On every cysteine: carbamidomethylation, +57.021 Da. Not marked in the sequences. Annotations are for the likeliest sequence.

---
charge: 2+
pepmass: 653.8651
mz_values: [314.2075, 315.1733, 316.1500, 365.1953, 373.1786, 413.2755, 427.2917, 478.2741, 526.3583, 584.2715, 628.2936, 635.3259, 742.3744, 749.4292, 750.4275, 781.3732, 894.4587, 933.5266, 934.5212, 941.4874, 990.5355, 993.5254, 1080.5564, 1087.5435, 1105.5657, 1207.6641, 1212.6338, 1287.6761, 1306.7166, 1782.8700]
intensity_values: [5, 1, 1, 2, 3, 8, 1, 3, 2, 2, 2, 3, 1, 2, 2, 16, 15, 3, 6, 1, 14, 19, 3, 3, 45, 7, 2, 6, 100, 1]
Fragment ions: 781.3732 = y7, 894.4587 = y8 +L, 993.5254 = y9 +V, 1207.6641 = y10 +K(hib), 314.2075 = b2 +VK(hib), 413.2755 = b3 +V, 526.3583 = b4 +L, 427.2917 = int. K(hib)VL
Putative IDs: {"VK(hib)VLPTYDASK": "40%"}
Observed mass: 1305.716 Da

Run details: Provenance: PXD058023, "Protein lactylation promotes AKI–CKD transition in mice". The sample material stems from Mus musculus. Digest: trypsin. Instrument: timsTOF Pro. Fragment peaks have been charge-reduced to 1+ wherever their charge could be determined.